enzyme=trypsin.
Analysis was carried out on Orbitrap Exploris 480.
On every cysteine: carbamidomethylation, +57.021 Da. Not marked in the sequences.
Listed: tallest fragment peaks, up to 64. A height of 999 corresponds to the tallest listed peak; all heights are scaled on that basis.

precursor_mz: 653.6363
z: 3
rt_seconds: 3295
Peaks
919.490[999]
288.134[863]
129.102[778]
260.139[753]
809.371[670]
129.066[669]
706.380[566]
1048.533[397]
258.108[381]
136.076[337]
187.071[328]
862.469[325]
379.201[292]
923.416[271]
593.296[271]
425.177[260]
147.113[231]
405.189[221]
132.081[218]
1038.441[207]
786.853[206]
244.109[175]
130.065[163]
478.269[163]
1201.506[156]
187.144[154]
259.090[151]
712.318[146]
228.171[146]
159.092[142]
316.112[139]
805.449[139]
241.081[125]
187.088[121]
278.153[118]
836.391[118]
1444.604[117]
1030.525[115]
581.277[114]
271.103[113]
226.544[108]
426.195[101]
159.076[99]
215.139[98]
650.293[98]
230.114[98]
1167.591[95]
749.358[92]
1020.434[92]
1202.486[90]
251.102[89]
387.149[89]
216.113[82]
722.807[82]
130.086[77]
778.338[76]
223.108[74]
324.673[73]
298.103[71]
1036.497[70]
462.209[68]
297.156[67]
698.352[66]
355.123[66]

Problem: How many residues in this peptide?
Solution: The peptide has 16 residues.

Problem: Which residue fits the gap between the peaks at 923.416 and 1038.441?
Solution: Here the gap is 115.025, a match for aspartate (D) with its residue mass of 115.027.

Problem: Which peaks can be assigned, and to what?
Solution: 271.103 y2, 425.177 y4, 581.277 y5, 712.318 y6, 809.371 y7, 405.189 y7(2+), 923.416 y8, 462.209 y8(2+), 1038.441 y9, 1201.506 y10, 1444.604 y12, 722.807 y12(2+), 786.853 y13(2+), 836.391 y14(2+), 288.134 b2, 1020.434 y9-18, 778.338 y13-17(2+), 260.139 a2, 136.076 imm Y, 159.092 imm W

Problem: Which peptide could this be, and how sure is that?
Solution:
1) TWVKGWYDNPMRPGHD [99%]

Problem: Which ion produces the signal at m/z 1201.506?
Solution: That peak, m/z 1201.506, is y10: the last 10 residues (YDNPMRPGHD), charge 1+.

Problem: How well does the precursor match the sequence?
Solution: Calculated m/z: 653.6371; error: -1.2 ppm.

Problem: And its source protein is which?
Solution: ABC-type dipeptide transport system, periplasmic component (Ferpe_0761, H9UBI5), residues 592 to 607.